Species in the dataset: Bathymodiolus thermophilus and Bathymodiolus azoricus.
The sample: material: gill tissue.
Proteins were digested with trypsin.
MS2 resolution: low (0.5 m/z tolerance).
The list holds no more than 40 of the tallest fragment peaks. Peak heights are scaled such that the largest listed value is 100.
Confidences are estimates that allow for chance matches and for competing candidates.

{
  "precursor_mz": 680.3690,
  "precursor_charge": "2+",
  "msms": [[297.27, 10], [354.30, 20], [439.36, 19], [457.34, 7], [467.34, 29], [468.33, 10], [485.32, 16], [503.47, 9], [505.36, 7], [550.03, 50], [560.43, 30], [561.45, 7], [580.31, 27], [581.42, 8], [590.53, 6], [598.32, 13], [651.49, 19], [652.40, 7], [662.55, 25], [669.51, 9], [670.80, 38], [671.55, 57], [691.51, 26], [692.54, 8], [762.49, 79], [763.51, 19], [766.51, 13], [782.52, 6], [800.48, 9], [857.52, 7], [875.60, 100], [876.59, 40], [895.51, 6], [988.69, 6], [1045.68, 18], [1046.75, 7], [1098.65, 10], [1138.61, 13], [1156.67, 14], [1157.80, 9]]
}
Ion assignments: 297.27 b3-H2O, 354.30 b4-H2O, 457.34 a5, 467.34 b5-H2O, 485.32 b5, 503.47 y5, 560.43 y6, 561.45 y6 isotope, 580.31 b6-H2O, 598.32 b6, 651.49 b7-H2O, 669.51 b7, 671.55 prec-H2O++, 691.51 y7, 692.54 y7 isotope, 762.49 y8, 763.51 y8 isotope, 782.52 b8-H2O, 800.48 b8, 875.60 y9, 876.59 y9 isotope, 988.69 y10, 1045.68 y11, 1046.75 y11 isotope, 1138.61 b12-H2O, 1156.67 b12, 1157.80 b12 isotope
Interpretation: EGQGIIAMGSLVGK
Estimated confidence: confident, 99%
Alternative assignments: -
PTMs: none
Calculated monoisotopic mass: 1358.7228 Da
Intensity explained: 75%
Backbone bonds with an ion: 8 of 13
Precursor neutral mass: 1358.723 Da
Residues the ladder does not order: E1-Q3, S10-V12, G13-K14